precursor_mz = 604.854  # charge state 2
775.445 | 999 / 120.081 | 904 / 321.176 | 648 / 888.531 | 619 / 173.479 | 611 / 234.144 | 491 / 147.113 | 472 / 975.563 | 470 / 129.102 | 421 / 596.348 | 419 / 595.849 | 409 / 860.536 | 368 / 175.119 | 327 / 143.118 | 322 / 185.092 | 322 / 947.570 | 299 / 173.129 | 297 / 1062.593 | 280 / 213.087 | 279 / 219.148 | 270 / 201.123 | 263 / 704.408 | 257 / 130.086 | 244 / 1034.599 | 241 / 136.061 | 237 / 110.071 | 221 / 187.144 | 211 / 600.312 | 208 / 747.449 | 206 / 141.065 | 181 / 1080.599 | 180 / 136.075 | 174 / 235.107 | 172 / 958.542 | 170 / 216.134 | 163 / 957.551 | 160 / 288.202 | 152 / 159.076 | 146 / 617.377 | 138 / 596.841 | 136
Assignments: 147.11 y1+ | 234.14 y2+ | 321.18 y3+ | 617.38 b5+ | 704.41 b6+ | 775.45 b7+ | 888.53 b8+ | 975.56 b9+ | 1062.59 b10+ | 129.10 y1-H2O+ | 130.09 y1-NH3+ | 216.13 y2-H2O+ | 957.55 b9-H2O+ | 958.54 b9-NH3+ | 747.45 a7+ | 860.54 a8+ | 947.57 a9+ | 1034.60 a10+ | 595.85 precursor-H2O++ | 141.07 internal SA-H2O | 159.08 internal SA | 173.13 internal LS-CO | 201.12 internal LS | 136.08 immonium Y | 596.35 precursor-H2O++ M+1
Putative IDs: {"RLALYSALSSK": "firm, 99%"}
PTMs: none
Calculated monoisotopic mass: 1207.6925 Da
Share of listed intensity explained: 65%
Bond coverage: 6 of 10
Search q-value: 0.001
Precursor neutral mass: 1207.693 Da

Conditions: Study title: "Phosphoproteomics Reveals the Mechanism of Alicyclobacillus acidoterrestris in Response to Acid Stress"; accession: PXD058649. The sample was sourced from Alicyclobacillus acidoterrestris. Experimental condition: material: cells; medium: AAM medium. Digestion of the proteins employed trypsin. Spectra were recorded on Q Exactive HF using HCD fragmentation.